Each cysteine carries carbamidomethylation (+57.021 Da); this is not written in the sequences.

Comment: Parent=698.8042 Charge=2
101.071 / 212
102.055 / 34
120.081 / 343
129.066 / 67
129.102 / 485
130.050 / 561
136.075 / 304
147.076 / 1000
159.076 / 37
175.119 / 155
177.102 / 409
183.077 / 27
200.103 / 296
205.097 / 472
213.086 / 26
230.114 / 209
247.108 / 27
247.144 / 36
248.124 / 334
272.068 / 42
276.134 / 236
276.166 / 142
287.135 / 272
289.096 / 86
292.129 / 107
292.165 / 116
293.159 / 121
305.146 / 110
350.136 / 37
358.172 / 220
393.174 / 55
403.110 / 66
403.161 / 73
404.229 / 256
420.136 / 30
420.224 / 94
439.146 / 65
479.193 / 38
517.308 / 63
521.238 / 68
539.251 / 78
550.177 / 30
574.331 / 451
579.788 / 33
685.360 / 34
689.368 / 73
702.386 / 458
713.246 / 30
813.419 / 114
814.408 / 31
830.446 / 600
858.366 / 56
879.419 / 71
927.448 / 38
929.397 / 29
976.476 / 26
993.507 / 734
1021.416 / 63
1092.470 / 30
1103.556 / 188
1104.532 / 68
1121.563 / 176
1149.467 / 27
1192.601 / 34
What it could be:
* YKQCMFYAGTQ, firm, 99%
Chemical formula: C62H89N15O18S2; Monoisotopic mass: 1395.5951 Da; Precursor error: -0.9 ppm; Matched intensity: 41%; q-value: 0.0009; Protein match: Toxin NvePTx1 (v1g239401, A7RMN1); Cleavage: one end was not made by the enzyme
Ions assigned: 101.071 [imm(Q)]; 120.081 [imm(F)]; 129.066 [y1-H2O]; 130.050 [y1-NH3]; 136.075 [imm(Y)]; 147.076 [y1]; 230.114 [y2-H2O]; 248.124 [y2]; 287.135 [y3-H2O]; 292.129 [int. YAG]; 292.165 [b2]; 305.146 [y3]; 358.172 [y4-H2O]; 393.174 [int. YAGT]; 420.136 [int. QCM]; 420.224 [b3]; 439.146 [int. CMF]; 521.238 [y5-H2O]; 539.251 [y5]; 858.366 [b6]; 1021.416 [b7]; 1092.470 [b8]

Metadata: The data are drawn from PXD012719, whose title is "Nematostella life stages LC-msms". Sample organism: Nematostella vectensis. The proteins underwent trypsin digestion. The peptides were measured on Q Exactive. Peaks come from MaxQuant's processed lists, in which most multiply charged fragments are given as 1+.